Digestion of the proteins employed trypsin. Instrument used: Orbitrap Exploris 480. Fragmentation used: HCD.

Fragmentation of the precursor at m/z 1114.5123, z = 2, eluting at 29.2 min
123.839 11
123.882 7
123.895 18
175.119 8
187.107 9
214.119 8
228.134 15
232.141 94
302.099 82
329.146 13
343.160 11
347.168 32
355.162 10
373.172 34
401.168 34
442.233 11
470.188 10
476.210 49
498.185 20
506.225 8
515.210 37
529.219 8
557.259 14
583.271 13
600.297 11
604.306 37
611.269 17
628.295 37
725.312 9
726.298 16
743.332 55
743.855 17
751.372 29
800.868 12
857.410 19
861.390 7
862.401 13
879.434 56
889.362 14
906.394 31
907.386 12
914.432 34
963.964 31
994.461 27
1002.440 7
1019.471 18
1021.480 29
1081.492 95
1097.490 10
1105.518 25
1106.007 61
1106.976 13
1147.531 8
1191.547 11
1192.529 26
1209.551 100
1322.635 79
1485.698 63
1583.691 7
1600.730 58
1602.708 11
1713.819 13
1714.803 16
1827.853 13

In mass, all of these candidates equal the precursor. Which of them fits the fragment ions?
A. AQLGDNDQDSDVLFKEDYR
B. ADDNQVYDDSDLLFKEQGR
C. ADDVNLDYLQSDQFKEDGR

C

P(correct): 0.99
Assignments:
m/z 175.12: y_1
m/z 232.14: y_2
m/z 347.17: y_3
m/z 476.21: y_4
m/z 604.31: y_5
m/z 751.37: y_6
m/z 879.43: y_7
m/z 994.46: y_8
m/z 1081.49: y_9
m/z 1209.55: y_10
m/z 1322.64: y_11
m/z 1485.70: y_12
m/z 1600.73: y_13
m/z 800.87: y_13 2+
m/z 1713.82: y_14
m/z 857.41: y_14 2+
m/z 1827.85: y_15
m/z 914.43: y_15 2+
m/z 963.96: y_16 2+
m/z 1021.48: y_17 2+
m/z 302.10: b_3
m/z 401.17: b_4
m/z 515.21: b_5
m/z 628.30: b_6
m/z 906.39: b_8
m/z 1019.47: b_9
m/z 1147.53: b_10
m/z 862.40: y_7-NH3
m/z 1191.55: y_10-H2O
m/z 1192.53: y_10-NH3
m/z 1583.69: y_13-NH3
m/z 498.19: b_5-NH3
m/z 611.27: b_6-NH3
m/z 725.31: b_7-H2O
m/z 726.30: b_7-NH3
m/z 889.36: b_8-NH3
m/z 1002.44: b_9-NH3
m/z 373.17: a_4
m/z 600.30: a_6
m/z 1106.01: parent-NH3 2+
m/z 214.12: VN internal
m/z 228.13: NL internal
m/z 329.15: DVN internal
m/z 343.16: NLD internal
m/z 442.23: DVNL internal
m/z 506.23: NLDY internal